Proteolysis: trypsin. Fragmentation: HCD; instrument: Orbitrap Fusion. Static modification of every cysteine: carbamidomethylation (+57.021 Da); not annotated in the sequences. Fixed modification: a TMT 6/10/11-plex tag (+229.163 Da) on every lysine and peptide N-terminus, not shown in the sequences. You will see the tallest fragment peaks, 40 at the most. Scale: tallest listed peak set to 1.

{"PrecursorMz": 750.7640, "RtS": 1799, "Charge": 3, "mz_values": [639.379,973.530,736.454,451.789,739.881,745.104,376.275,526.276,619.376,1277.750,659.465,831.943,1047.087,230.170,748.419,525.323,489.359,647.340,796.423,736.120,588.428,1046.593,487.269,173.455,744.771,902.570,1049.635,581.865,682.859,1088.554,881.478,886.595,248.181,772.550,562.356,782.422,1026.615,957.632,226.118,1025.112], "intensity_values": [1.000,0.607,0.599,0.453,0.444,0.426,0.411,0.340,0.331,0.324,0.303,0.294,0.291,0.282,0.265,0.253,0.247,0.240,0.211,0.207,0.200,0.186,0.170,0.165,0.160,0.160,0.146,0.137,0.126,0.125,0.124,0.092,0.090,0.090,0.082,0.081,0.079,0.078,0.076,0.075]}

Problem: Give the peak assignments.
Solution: {"376.275": "y1", "562.356": "y2", "619.376": "y3", "748.419": "y4", "973.530": "y6", "487.269": "y6^2+", "1088.554": "y7", "902.570": "b4", "451.789": "b4^2+", "1049.635": "b5", "525.323": "b5^2+", "581.865": "b6^2+", "1277.750": "b7", "639.379": "b7^2+", "226.118": "int PQ", "230.170": "whole tag"}

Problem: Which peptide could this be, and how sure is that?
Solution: KLSDFIDPQEGWK
Probability correct: 0.99

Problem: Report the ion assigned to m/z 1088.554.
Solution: m/z 1088.554 is y7: the last 7 residues (DPQEGWK), charge 1+.